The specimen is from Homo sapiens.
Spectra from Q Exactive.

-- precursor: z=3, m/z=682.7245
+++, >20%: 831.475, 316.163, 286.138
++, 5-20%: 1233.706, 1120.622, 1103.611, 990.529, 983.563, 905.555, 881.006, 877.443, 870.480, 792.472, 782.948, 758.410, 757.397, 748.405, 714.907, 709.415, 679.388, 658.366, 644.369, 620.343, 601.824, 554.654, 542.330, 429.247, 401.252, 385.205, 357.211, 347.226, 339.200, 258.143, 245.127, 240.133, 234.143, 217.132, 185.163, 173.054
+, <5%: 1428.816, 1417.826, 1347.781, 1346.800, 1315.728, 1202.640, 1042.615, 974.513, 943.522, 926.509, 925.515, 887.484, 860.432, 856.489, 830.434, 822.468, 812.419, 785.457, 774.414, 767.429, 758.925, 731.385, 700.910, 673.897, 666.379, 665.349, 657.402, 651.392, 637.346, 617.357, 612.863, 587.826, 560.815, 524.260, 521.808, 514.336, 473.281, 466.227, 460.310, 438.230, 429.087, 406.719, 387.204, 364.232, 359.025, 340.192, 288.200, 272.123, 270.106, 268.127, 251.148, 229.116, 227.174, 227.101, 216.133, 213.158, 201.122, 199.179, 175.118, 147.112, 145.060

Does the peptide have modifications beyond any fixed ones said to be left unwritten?
Yes (carbamidomethylation on C14).

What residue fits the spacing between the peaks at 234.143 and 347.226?
Subtraction gives 113.083, which matches the residue mass of leucine or isoleucine (L/I) (113.084).

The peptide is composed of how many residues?
The peptide has 18 residues.

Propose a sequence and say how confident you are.
GDLVPFALLHLLHC(cam)LLSK (0.99)

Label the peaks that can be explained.
147.112 y1 | 234.143 y2 | 347.226 y3 | 460.310 y4 | 620.343 y5 | 757.397 y6 | 870.480 y7 | 983.563 y8 | 1120.622 y9 | 560.815 y9(2+) | 1233.706 y10 | 617.357 y10(2+) | 673.897 y11(2+) | 1417.826 y12 | 709.415 y12(2+) | 782.948 y13(2+) | 831.475 y14(2+) | 881.006 y15(2+) | 173.054 b2 | 286.138 b3 | 385.205 b4 | 216.133 y2-H2O | 822.468 y14-H2O(2+) | 268.127 b3-H2O | 145.060 a2 | 258.143 a3 | 357.211 a4 | 185.163 internal LV-CO | 199.179 internal LL-CO | 201.122 internal LS | 213.158 internal LV | 217.132 internal PF-CO | 227.174 internal LL | 229.116 internal DL | 245.127 internal PF | 251.148 internal LH | 316.163 internal PFA | 364.232 internal LLH | 387.204 internal C(cam)LL | 429.247 internal PFAL | 524.260 internal LLHC(cam) | 542.330 internal PFALL | 679.388 internal PFALLH | 758.410 y6 iso1

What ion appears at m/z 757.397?
The annotation at m/z 757.397 is y6, which stands for the last 6 residues (HCLLSK), charge 1+.